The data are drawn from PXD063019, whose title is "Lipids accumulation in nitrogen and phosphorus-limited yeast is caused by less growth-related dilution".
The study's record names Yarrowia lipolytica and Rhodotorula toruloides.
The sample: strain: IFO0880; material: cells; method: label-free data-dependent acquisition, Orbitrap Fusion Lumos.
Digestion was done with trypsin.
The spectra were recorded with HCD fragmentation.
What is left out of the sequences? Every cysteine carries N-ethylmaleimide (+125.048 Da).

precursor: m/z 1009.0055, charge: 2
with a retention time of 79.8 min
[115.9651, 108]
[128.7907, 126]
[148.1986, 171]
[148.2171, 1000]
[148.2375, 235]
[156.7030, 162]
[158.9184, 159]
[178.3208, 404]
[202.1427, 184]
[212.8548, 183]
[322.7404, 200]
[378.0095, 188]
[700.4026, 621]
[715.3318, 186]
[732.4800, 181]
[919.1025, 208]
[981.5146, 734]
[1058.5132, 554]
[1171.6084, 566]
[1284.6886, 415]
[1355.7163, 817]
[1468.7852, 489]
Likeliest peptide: GMTMGALAIINEDPTNGIAK
Certainty: probable
Next best: none
PTMs: none | Precursor mass error: -2.8 ppm | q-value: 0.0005 | Order taken from the database: G1-A6, N11-D13, P14-K20
Matched peaks: 1355.7163 y13+; 700.4026 y7+; 1171.6084 y11+; 1058.5132 y10+; 1468.7852 y14+; 1284.6886 y12+; 715.3318 b8-H2O+